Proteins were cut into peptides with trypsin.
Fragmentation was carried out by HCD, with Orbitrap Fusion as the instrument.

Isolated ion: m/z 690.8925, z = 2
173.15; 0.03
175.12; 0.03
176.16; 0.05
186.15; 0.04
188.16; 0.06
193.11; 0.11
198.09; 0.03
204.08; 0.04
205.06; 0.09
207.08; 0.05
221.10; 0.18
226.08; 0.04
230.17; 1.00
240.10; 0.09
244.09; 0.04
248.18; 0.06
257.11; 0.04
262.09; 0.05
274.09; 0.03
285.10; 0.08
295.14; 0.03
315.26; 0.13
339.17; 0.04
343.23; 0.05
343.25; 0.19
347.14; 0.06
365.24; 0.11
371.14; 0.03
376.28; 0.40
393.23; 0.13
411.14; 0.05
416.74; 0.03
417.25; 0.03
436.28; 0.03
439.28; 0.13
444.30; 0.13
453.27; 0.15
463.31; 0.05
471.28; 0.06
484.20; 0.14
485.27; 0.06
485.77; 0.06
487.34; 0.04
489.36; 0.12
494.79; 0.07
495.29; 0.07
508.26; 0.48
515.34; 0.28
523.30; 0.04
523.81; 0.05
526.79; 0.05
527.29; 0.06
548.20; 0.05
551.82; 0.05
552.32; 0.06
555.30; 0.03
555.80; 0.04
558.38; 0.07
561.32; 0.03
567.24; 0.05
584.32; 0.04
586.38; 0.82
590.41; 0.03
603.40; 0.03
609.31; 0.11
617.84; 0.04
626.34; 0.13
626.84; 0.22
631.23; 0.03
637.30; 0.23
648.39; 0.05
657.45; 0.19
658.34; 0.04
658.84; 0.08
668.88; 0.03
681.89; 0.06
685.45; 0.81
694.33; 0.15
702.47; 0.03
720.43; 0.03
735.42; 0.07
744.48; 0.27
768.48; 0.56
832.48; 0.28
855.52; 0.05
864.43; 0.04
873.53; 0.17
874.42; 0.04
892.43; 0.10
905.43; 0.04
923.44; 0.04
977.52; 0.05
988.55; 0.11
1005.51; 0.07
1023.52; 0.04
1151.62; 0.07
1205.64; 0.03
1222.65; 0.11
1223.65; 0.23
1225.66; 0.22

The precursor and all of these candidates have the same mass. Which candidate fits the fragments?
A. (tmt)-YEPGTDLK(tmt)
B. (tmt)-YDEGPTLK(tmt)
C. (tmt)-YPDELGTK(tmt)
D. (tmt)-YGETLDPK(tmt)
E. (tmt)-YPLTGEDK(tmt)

(tmt)-YDEGPTLK(tmt) (B).

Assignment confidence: 0.99
Peak annotations: 230.17 [whole tag] | 508.26 [b2] | 376.28 [y1] | 744.48 [y5] | 637.30 [b3] | 873.53 [y6] | 694.33 [b4] | 393.23 [b1] | 489.36 [y2] | 609.31 [a3] | 365.24 [a1] | 988.55 [y7] | 892.43 [b6] | 1005.51 [b7] | 485.77 [y7-H2O++] | 681.89 [precursor-H2O++] | 855.52 [y6-H2O] | 977.52 [a7] | 864.43 [a6] | 874.42 [b6-H2O] | 590.41 [y3]